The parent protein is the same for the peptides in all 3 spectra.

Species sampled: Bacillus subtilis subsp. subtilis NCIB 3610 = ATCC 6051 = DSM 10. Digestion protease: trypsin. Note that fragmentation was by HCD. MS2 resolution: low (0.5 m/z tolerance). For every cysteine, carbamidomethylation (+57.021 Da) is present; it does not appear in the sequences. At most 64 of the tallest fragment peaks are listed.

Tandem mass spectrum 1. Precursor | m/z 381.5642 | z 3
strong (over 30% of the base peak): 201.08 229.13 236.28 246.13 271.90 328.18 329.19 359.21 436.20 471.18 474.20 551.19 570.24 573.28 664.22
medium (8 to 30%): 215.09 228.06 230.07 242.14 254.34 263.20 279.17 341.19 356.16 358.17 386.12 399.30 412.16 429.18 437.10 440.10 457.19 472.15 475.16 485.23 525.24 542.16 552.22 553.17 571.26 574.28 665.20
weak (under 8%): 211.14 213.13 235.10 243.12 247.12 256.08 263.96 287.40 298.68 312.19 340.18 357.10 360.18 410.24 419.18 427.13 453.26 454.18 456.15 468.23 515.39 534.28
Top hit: LKNDVVDLVK [firm]
What each peak is:
228.06: y2-H2O
236.28: b4++
242.14: b2
246.13: y2
328.18: a3
341.19: y3-H2O
356.16: b3
359.21: y3
360.18: y3 M+1
453.26: b4-H2O
457.19: y4-NH3
471.18: b4
472.15: b4 M+1
474.20: y4
475.16: y4 M+1
515.39: y9++
570.24: b5
571.26: b5 M+1
573.28: y5
574.28: y5 M+1

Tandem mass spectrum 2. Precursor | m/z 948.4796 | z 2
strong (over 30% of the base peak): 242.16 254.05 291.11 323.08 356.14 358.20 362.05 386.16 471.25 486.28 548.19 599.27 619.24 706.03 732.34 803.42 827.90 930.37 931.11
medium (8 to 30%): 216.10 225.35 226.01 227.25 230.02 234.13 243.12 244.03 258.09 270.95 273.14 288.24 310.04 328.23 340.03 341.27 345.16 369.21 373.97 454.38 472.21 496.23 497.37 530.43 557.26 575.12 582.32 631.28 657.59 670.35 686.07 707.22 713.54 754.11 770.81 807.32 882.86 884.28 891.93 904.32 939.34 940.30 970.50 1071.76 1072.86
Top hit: IKNDKPETYTSAWAGSK [firm]
What each peak is:
216.10: y2-H2O
234.13: y2
242.16: b2
291.11: y3
328.23: a3
356.14: b3
362.05: y4
471.25: b4
472.21: b4 M+1
548.19: y5
582.32: b5-NH3
599.27: b5
619.24: y6
713.54: y13++
770.81: y14++
803.42: b14++
807.32: y8 or b7-H2O
827.90: y15++
891.93: y16++
939.34: precursor-H2O++
970.50: y9

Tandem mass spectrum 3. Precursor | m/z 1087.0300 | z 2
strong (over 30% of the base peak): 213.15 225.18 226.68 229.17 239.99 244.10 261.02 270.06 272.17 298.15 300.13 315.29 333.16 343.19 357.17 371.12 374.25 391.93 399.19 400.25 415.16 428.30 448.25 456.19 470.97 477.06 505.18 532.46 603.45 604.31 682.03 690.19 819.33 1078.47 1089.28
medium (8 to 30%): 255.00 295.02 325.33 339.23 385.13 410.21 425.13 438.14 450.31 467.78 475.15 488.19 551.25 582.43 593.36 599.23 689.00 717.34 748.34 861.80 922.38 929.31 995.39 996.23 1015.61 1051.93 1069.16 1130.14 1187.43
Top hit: KWIFEDAESTFESAGTNIK [firm]
What each peak is:
298.15: b2-NH3
315.29: b2
374.25: y3
400.25: a3
410.21: b3-H2O
428.30: b3
475.15: y4
532.46: y5
603.45: y6
690.19: y7
819.33: y8 or b6

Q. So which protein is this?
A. Uncharacterized membrane protein YvbJ (yvbJ, O32247).

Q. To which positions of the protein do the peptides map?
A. LKNDVVDLVK (217-226), KWIFEDAESTFESAGTNIK (443-461), IKNDKPETYTSAWAGSK (463-479).

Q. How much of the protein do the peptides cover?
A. 46/605 residues (8%).